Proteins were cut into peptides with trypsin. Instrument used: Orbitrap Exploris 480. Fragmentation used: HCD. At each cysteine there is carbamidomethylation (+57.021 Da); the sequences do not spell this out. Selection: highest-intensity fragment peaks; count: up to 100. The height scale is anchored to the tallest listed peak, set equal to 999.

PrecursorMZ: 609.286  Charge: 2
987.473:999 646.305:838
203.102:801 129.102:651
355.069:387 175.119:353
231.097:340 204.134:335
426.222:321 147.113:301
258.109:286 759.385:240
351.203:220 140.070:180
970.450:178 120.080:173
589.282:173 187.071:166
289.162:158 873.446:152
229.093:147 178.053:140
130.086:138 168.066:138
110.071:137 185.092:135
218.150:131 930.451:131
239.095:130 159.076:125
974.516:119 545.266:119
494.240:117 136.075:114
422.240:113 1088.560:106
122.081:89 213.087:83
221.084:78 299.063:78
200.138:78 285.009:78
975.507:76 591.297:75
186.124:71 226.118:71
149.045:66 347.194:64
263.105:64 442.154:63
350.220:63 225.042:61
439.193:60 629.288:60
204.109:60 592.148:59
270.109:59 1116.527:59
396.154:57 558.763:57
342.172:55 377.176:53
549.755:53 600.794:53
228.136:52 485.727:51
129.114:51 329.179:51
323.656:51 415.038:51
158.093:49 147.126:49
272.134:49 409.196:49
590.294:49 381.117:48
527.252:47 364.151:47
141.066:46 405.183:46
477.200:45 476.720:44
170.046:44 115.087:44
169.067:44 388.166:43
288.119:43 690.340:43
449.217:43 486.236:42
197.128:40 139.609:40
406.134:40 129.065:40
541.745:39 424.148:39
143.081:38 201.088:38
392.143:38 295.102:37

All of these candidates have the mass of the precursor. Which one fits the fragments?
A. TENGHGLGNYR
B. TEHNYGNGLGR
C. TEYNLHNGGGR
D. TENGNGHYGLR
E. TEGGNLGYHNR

E, i.e. TEGGNLGYHNR.

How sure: 99%
Fragment annotation:
| m/z | ion |
|---|---|
| 110.071 | H immonium |
| 129.114 | R immonium |
| 136.075 | Y immonium |
| 158.093 | y1-17 |
| 159.076 | EG-28 internal |
| 175.119 | y1 |
| 187.071 | EG internal |
| 200.138 | NL-28 internal |
| 203.102 | a2 |
| 213.087 | b2-18 |
| 228.136 | NL internal |
| 229.093 | GGN internal |
| 231.097 | b2 |
| 270.109 | b3-18 |
| 272.134 | y2-17 |
| 288.119 | b3 |
| 289.162 | y2 |
| 323.656 | y5^2 |
| 409.196 | y3-17 |
| 426.222 | y3 |
| 442.154 | b5-17 |
| 485.727 | y9-17^2 |
| 494.240 | y9^2 |
| 549.755 | y10-18^2 |
| 558.763 | y10^2 |
| 589.282 | y4 |
| 629.288 | b7 |
| 646.305 | y5 |
| 759.385 | y6 |
| 930.451 | y8 |
| 970.450 | y9-17 |
| 987.473 | y9 |